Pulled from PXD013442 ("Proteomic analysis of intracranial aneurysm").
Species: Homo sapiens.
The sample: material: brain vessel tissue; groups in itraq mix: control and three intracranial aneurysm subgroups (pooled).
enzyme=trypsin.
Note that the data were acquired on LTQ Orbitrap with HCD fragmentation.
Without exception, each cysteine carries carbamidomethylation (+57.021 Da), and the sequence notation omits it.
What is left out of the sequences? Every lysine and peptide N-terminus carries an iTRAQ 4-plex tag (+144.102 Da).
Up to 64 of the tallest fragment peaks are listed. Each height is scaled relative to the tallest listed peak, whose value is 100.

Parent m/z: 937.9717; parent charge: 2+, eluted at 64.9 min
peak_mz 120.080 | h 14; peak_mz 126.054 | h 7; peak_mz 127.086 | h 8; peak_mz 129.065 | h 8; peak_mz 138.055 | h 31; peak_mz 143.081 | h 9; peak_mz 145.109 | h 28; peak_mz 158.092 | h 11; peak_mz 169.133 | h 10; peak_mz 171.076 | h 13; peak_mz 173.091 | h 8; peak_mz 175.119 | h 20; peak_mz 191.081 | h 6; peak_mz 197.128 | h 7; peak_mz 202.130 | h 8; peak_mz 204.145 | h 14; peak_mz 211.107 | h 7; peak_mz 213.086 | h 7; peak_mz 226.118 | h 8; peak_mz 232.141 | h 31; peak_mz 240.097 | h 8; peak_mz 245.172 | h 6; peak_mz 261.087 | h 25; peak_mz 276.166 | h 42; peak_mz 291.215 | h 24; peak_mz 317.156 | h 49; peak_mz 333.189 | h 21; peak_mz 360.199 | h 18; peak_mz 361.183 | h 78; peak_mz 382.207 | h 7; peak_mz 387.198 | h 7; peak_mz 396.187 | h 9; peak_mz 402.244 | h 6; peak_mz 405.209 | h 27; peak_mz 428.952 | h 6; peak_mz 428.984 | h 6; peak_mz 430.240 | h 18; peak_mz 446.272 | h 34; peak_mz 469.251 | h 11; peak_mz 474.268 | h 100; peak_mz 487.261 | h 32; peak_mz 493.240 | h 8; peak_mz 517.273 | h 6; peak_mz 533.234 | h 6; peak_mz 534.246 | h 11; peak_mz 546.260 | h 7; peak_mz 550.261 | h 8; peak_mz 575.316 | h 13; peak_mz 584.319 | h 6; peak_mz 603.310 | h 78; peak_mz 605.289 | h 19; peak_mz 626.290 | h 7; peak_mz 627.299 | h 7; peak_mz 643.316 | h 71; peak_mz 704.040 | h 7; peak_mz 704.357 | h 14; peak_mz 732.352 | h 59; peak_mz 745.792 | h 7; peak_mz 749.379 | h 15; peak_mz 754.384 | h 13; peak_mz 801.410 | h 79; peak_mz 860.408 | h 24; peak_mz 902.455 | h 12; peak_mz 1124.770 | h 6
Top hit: SELEEQLTPVAEETR
ID confidence: almost certain, 99%
Calculated mass: 1873.9391 Da
Error: -5.5 ppm
Bond coverage: 14 of 14
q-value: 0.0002
From protein: Apolipoprotein E (APOE, P02649)
Protein's organism: Homo sapiens
Neutral mass: 1873.929 Da
Order taken from the database: none
Annotated peaks: 175.12: y1 +R, 276.17: y2 +T, 405.21: y3 +E, 534.25: y4 +E, 605.29: y5 +A, 704.36: y6 +V, 801.41: y7 +P, 902.46: y8 +T, 232.14: b1 +S, 361.18: b2 +E, 474.27: b3 +L, 603.31: b4 +E, 732.35: b5 +E, 860.41: b6 +Q, 158.09: y1-NH3, 387.20: y3-H2O, 749.38: y13-NH3^2, 204.15: a1, 333.19: a2, 446.27: a3, 575.32: a4, 169.13: internal PV-CO, 197.13: internal PV, 627.30: internal PVAEET, 145.11: tag ion